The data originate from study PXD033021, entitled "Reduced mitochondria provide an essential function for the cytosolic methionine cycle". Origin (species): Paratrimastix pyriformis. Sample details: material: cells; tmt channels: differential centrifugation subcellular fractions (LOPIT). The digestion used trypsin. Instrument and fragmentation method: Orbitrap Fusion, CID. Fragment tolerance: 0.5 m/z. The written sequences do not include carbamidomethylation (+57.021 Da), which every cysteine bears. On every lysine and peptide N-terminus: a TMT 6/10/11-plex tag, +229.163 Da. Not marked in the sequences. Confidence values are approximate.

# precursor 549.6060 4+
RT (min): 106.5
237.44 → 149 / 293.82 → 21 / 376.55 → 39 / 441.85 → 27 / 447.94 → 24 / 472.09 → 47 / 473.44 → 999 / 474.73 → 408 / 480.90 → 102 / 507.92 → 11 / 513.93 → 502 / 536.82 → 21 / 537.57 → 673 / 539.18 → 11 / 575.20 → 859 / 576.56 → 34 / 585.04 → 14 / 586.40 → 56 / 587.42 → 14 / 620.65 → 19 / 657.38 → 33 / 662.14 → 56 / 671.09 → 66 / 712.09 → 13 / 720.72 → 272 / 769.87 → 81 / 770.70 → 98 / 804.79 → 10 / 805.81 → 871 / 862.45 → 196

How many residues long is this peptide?
Residues: 14.

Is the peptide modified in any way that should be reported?
No, nothing to report.

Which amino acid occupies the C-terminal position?
Lysine, written K.

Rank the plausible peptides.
{"IIEKPEATVVALPK": "confident"}

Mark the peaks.
237.44 [y2++], 293.82 [y3++], 376.55 [y1], 472.09 [b4++], 473.44 [y2], 586.40 [y3], 587.42 [y3 isotope], 657.38 [y4], 662.14 [b8-H2O++], 671.09 [b8++], 720.72 [b9++], 769.87 [b10++], 805.81 [b11++], 862.45 [b12++]

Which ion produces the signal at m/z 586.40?
The peak at m/z 586.40 comes from y3, that is, the last 3 residues (LPK), charge 1+.

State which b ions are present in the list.
b4, b8, b9, b10, b11 and b12.